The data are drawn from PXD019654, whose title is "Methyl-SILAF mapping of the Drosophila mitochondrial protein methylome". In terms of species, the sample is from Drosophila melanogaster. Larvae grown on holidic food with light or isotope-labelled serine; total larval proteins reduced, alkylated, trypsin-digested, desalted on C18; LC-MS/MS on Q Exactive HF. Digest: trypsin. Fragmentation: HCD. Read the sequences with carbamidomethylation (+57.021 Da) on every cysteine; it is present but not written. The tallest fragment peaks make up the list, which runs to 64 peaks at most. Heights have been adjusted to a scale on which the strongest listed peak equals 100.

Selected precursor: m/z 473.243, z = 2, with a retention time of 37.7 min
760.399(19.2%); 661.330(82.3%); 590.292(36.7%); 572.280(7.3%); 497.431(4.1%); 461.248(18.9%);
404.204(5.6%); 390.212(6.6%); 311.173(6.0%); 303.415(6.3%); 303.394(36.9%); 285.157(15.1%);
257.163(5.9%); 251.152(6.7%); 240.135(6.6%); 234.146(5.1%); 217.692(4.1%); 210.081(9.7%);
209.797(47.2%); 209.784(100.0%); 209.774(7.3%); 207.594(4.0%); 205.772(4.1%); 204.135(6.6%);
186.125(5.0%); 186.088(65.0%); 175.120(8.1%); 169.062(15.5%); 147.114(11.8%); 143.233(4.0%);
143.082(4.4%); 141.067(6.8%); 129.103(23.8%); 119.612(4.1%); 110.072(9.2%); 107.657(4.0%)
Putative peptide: ANVAEASQR
Match probability: 99%
Mods: none
Theoretical neutral mass: 944.4676 Da
Intensity explained: 46%
Bond coverage: 6 of 8
Specificity: one end was not made by the enzyme
Order not fixed by the main ion series: A1-N2, S7-Q8
Annotation: 175.120: y1; 390.212: y3; 461.248: y4; 590.292: y5; 661.330: y6; 760.399: y7; 186.088: b2; 285.157: b3; 572.280: y5-H2O; 169.062: b2-NH3; 257.163: a3